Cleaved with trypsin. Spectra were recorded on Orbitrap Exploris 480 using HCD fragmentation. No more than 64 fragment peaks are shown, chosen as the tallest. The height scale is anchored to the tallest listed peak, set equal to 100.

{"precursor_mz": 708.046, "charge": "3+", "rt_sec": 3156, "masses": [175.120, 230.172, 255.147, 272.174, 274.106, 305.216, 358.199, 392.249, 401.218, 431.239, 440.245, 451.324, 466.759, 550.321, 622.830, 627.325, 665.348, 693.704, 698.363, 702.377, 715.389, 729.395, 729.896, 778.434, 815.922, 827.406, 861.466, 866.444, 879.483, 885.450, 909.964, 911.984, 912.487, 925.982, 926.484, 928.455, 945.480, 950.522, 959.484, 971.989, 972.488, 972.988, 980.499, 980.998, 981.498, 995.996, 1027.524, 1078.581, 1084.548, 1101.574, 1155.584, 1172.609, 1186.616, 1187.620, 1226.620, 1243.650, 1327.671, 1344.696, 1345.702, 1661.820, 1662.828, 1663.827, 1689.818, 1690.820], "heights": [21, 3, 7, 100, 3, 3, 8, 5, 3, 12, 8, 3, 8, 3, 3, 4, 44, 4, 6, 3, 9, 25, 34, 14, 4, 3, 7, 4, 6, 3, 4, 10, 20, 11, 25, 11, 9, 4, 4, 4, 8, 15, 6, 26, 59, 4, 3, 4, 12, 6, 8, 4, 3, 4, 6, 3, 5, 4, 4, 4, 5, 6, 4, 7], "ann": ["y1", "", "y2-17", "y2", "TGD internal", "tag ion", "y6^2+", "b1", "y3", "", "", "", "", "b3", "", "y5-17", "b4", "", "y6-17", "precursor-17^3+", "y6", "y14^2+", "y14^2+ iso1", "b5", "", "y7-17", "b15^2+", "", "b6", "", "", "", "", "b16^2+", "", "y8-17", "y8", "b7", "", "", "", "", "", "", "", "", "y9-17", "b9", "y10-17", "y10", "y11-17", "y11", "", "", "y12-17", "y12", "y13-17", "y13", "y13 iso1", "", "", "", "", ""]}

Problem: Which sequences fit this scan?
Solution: (+304.21)-STGDITAAGVTEASREPR, 0.99

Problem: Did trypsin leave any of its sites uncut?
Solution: Count: 1. Location: after R15.